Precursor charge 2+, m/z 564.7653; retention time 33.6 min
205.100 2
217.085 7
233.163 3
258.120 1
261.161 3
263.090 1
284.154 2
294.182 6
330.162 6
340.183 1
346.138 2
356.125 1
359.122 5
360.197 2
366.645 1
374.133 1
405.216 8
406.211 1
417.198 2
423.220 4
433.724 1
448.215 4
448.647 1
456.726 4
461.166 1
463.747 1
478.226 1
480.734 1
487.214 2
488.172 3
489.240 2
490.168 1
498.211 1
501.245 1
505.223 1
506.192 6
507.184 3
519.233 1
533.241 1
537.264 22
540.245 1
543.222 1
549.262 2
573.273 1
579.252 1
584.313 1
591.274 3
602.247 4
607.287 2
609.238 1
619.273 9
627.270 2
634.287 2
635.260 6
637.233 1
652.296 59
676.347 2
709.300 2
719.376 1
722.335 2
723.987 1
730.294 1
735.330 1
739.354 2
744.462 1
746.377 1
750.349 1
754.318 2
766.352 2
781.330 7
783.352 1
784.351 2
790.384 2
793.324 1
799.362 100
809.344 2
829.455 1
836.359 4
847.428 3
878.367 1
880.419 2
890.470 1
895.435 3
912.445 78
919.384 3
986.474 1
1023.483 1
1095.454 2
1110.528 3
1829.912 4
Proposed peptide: SELFDNEFK
Confidence in the match: near certain
Alternative assignments: nothing close
Chemical formula: C51H73N11O18
Precursor error: +2.3 ppm
Share of listed intensity explained: 70%
Order taken from the database: S1-E2, F8-K9
Peaks accounted for: {"b2": 217.085, "int(LF-CO)": 233.163, "int(LF)": 261.161, "y2": 294.182, "b3": 330.162, "int(DNE)": 359.122, "y3-H2O": 405.216, "y3": 423.220, "y7-NH3++": 448.215, "y7++": 456.726, "y4": 537.264, "y5-H2O": 634.287, "y5-NH3": 635.260, "y5": 652.296, "y6": 799.362, "y7-NH3": 895.435, "y7": 912.445, "y8-H2O": 1023.483}

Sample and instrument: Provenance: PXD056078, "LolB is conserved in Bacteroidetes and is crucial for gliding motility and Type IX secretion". The analysed material came from Flavobacterium johnsoniae. Cleavage enzyme: trypsin. Acquired on timsTOF Pro.